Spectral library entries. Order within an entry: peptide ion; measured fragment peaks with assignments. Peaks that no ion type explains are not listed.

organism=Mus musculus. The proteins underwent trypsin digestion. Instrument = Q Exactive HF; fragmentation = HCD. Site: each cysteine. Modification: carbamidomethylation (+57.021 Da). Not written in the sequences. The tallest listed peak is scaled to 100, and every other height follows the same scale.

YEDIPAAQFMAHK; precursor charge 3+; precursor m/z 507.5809
<pre>
x = 110.072, i = 29, label = immonium H
x = 120.081, i = 100, label = immonium F
x = 129.103, i = 74, label = y1-H2O
x = 130.087, i = 38, label = y1-NH3
x = 136.076, i = 77, label = immonium Y
x = 147.113, i = 72, label = y1
x = 240.135, i = 4, label = int(PAA)
x = 265.118, i = 10, label = a2
x = 266.161, i = 5, label = y2-H2O
x = 284.172, i = 8, label = y2
x = 293.113, i = 6, label = b2
x = 408.141, i = 14, label = b3
x = 486.250, i = 3, label = y4
x = 633.319, i = 4, label = y5
</pre>
Estimated probability: 99%

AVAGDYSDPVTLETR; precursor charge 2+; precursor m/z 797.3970
<pre>
x = 129.066, i = 3, label = int(AG)
x = 136.076, i = 100, label = immonium Y
x = 143.118, i = 37, label = a2
x = 169.134, i = 3, label = int(PV-CO)
x = 171.113, i = 25, label = b2
x = 175.119, i = 8, label = y1
x = 185.092, i = 9, label = int(DP-CO)
x = 197.129, i = 4, label = int(PV)
x = 201.124, i = 3, label = int(VT)
x = 203.103, i = 6, label = int(ET-CO)
x = 213.087, i = 10, label = int(DP)
x = 231.098, i = 3, label = int(ET)
x = 242.150, i = 5, label = b3
x = 244.093, i = 16, label = int(AGD)
x = 251.103, i = 6, label = int(YS)
x = 276.167, i = 14, label = y2
x = 336.119, i = 18, label = int(GDY)
x = 343.162, i = 8, label = int(VAGD)
x = 405.210, i = 6, label = y3
x = 518.294, i = 5, label = y4
x = 619.342, i = 9, label = y5
x = 718.411, i = 3, label = y6
x = 815.464, i = 91, label = y7
x = 930.491, i = 12, label = y8
x = 1017.523, i = 17, label = y9
x = 1180.585, i = 10, label = y10
x = 1295.611, i = 4, label = y11
x = 1352.633, i = 6, label = y12
x = 1423.673, i = 5, label = y13
</pre>
Estimated probability: 99%

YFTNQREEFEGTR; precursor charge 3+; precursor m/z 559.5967
<pre>
x = 120.081, i = 59, label = immonium F
x = 136.076, i = 100, label = immonium Y
x = 158.093, i = 10, label = y1-NH3
x = 175.119, i = 28, label = y1
x = 283.145, i = 30, label = a2
x = 316.162, i = 4, label = y3-NH3
x = 333.188, i = 22, label = y3
x = 462.232, i = 5, label = y4
x = 609.301, i = 11, label = y5
x = 633.298, i = 4, label = y10(2+)
x = 683.822, i = 18, label = y11(2+)
x = 684.323, i = 23, label = y11(2+) iso1
x = 738.343, i = 4, label = y6
x = 748.849, i = 4, label = y12-NH3(2+)
x = 757.357, i = 11, label = y12(2+)
x = 867.385, i = 7, label = y7
x = 1006.459, i = 6, label = y8-NH3
</pre>
Estimated probability: 99%